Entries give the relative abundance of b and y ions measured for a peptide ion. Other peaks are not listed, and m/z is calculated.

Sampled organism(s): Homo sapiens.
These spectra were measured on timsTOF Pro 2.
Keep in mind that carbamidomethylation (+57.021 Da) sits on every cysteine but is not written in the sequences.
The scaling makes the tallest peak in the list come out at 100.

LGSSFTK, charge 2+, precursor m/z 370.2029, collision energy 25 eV
248.160,100 [y2]
569.293,98 [y5]
626.314,78 [y6]
395.229,37 [y3]
482.261,34 [y4]

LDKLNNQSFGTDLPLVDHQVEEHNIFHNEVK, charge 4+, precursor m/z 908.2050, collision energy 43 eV
357.213,100 [b3]
569.294,91 [y9^2]
987.477,83 [y16^2]
1285.635,82 [y22^2]
530.775,80 [b9^2]
698.336,78 [y11^2]
747.870,72 [y12^2]
489.267,70 [y4]
667.323,65 [b12^2]
880.429,62 [y14^2]
811.900,61 [y13^2]
723.865,58 [b13^2]
1359.170,56 [y23^2]
470.297,54 [b4]
937.943,53 [y15^2]
1257.125,52 [y21^2]
773.394,47 [y6]
626.326,47 [y5]
913.474,44 [b8]
584.340,42 [b5]
1206.601,40 [y20^2]
698.383,38 [b6]
886.478,38 [y7]
1118.074,38 [b20^2]
1402.686,37 [y24^2]
1092.545,37 [y18^2]
1266.623,37 [y10]
826.442,33 [b7]
1000.521,31 [y8]
1068.540,27 [b19^2]
772.391,26 [b14^2]
1333.638,24 [b12]
1446.722,22 [b13]
1218.611,21 [b11]
1149.087,16 [y19^2]
878.467,6 [b16^2]

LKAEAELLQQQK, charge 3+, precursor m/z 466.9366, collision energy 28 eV
644.373,100 [y5]
642.346,55 [b6]
531.289,54 [y4]
757.457,42 [y6]
257.155,33 [b5^2]
755.430,31 [b7]
266.148,29 [y4^2]
379.232,21 [y6^2]
313.223,20 [b3]
321.676,20 [b6^2]
275.171,14 [y2]
322.690,13 [y5^2]
403.230,11 [y3]
513.303,11 [b5]
868.514,11 [b8]
886.499,11 [y7]
1086.579,11 [y9]
579.312,9 [y10^2]
643.359,8 [y11^2]
957.536,7 [y8]
1157.616,7 [y10]
442.266,6 [b4]
1124.631,3 [b10]
996.572,1 [b9]

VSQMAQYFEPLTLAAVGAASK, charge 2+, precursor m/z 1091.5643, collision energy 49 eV
645.302,100 [b6]
808.366,79 [b7]
1098.652,72 [y12]
517.244,72 [b5]
433.241,63 [y5]
1084.477,57 [b9]
315.166,46 [b3]
955.434,46 [b8]
787.467,36 [y9]
603.346,34 [y7]
446.207,33 [b4]
305.182,33 [y3]
1227.694,33 [y13]
888.515,32 [y10]
1537.826,27 [y15]
674.383,26 [y8]
1665.885,26 [y16]
1395.661,22 [b12]
1374.763,21 [y14]
532.309,20 [y6]
376.219,19 [y4]
1001.599,15 [y11]
1294.614,9 [b11]

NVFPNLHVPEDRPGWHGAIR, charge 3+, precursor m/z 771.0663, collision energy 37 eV
1049.540,100 [y18^2]
976.006,98 [y17^2]
416.262,51 [y4]
927.480,49 [y16^2]
525.291,48 [y9^2]
813.916,46 [y14^2]
695.852,45 [y12^2]
870.458,43 [y15^2]
976.979,43 [b17^2]
582.805,39 [y10^2]
745.387,39 [y13^2]
822.426,35 [b7]
685.367,33 [b6]
921.494,33 [b8]
893.474,28 [y8]
1049.575,24 [y9]
1099.074,5 [y19^2]

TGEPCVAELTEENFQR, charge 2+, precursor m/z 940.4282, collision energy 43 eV
715.308,100 [b7]
1236.585,85 [y10]
822.374,83 [y6]
923.422,74 [y7]
303.178,64 [y2]
1335.654,61 [y11]
644.271,60 [b6]
288.119,57 [b3]
1165.548,51 [y9]
844.351,49 [b8]
1495.685,47 [y12]
1036.506,43 [y8]
693.331,42 [y5]
545.202,40 [b5]
564.289,39 [y4]
1058.482,33 [b10]
1592.737,24 [y13]
957.435,5 [b9]

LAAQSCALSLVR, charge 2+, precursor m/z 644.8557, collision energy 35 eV
905.487,100 [y8]
818.455,45 [y7]
474.303,41 [y4]
1033.546,40 [y9]
587.388,36 [y5]
658.425,36 [y6]
256.166,35 [b3]
1104.583,29 [y10]
1175.620,23 [y11]
815.408,22 [b8]
471.256,21 [b5]
702.324,18 [b7]
902.440,16 [b9]
274.187,16 [y2]
631.287,15 [b6]
384.224,14 [b4]
387.271,13 [y3]

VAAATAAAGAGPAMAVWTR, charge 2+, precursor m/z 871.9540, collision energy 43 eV
755.405,100 [b10]
556.309,95 [b7]
462.246,84 [y3]
988.503,76 [y9]
1187.599,75 [y12]
1430.721,72 [y15]
1116.562,71 [y11]
812.426,64 [b11]
684.367,61 [b9]
632.352,60 [y5]
1329.673,54 [y14]
931.482,51 [y8]
313.187,48 [b4]
627.346,43 [b8]
561.314,39 [y4]
1258.636,10 [y13]

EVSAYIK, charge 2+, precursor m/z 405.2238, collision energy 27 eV
423.260,100 [y3]
581.329,75 [y5]
260.197,56 [y2]
494.297,35 [y4]
680.398,25 [y6]

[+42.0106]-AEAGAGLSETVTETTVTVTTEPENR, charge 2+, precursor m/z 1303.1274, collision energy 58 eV
612.299,100 [b7]
745.348,97 [y6]
846.395,92 [y7]
289.162,89 [y2]
515.257,87 [y4]
314.135,82 [b3]
1046.511,70 [y9]
442.193,64 [b5]
1028.490,63 [b11]
1347.675,63 [y12]
371.156,61 [b4]
1129.537,56 [b12]
644.300,49 [y5]
499.215,48 [b6]
1359.627,37 [b14]
945.464,37 [y8]
828.373,32 [b9]
1577.765,32 [y14]
699.331,26 [b8]
1145.580,25 [y10]
929.421,22 [b10]
1246.627,14 [y11]

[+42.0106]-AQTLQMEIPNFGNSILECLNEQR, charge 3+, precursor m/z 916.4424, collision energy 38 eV
456.245,100 [b4]
531.256,82 [y8^2]
895.928,82 [y15^2]
715.344,74 [b6]
688.335,54 [y11^2]
1061.504,53 [y8]
957.471,48 [b8]
819.378,47 [y6]
948.420,44 [y7]
1016.991,38 [y17^2]
584.304,32 [b5]
1146.541,30 [y19^2]

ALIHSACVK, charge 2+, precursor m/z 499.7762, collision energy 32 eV
701.340,100 [y6]
564.281,67 [y5]
814.424,47 [y7]
753.371,42 [b7]
477.249,31 [y4]
435.271,25 [b4]
522.303,19 [b5]
593.341,18 [b6]
406.212,16 [y3]
852.440,14 [b8]